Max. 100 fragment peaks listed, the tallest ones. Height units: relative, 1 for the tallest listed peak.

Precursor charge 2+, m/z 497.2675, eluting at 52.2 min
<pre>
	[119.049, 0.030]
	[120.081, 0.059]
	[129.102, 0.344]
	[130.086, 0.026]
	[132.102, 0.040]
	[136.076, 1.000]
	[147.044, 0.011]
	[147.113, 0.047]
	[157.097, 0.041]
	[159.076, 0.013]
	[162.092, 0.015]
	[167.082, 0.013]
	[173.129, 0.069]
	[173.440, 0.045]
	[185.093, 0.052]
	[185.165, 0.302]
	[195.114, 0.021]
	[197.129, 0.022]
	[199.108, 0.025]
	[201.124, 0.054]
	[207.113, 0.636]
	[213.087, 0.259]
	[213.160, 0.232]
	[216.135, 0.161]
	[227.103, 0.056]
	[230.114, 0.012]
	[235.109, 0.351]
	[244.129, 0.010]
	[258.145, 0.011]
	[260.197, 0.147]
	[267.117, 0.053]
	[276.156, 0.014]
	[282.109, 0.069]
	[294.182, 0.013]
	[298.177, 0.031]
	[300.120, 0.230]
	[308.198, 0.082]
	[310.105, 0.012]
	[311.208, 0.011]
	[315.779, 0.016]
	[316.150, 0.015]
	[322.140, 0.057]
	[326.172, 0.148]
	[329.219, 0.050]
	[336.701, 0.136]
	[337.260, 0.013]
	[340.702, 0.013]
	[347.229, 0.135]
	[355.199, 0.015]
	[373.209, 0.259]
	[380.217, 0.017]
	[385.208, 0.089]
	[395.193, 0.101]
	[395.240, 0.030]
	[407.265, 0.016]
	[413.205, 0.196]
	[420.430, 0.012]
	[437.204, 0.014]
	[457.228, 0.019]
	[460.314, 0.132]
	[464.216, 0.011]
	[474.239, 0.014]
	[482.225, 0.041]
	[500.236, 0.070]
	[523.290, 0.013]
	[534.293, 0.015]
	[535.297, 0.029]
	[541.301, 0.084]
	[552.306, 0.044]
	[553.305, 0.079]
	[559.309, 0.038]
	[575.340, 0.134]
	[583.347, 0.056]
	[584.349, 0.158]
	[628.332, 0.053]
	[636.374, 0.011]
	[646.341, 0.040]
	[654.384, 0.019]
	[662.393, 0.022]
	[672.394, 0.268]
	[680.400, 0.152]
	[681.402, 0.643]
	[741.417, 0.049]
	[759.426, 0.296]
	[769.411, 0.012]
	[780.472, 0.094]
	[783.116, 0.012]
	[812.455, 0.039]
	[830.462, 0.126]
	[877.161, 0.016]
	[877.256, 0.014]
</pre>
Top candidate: YASPDLSKL
Estimated probability: 0.99
Mods: none | Calculated monoisotopic mass: 992.5179 Da | Mass error: +2.6 ppm | Share of listed intensity explained: 58% | Protein: RAF proto-oncogene serine/threonine-protein kinase (RAF1, P04049) | Precursor neutral mass: 992.520 Da
Labelled peaks: immonium Y (136.076) | a2+ (207.113) | b2+ (235.109) | y7+ (759.426) | y6+ (672.394) | internal PD (213.087) | internal SPD (300.120) | internal SPDL (413.205) | internal SK (216.135) | internal PDL (326.172) | y2+ (260.197) | y6++ (336.701) | y3+ (347.229) | y5+ (575.340) | y4+ (460.314) | y8+ (830.462) | internal PDLSK (541.301) | internal SPD-H2O (282.109) | internal LS-CO (173.129) | b3+ (322.140) | internal LS (201.124) | internal SP (185.093) | y3-H2O+ (329.219) | y7-H2O+ (741.417) | internal SP-CO (157.097) | y1+ (132.102) | y8-H2O+ (812.455) | y6-H2O+ (654.384) | y7++ (380.217) | internal DLS (316.150) | internal SP-H2O (167.082) | internal AS (159.076)

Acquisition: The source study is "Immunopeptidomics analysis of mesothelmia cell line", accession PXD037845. Derived from Homo sapiens. There was no protease digestion in this experiment. The instrument was Orbitrap Fusion.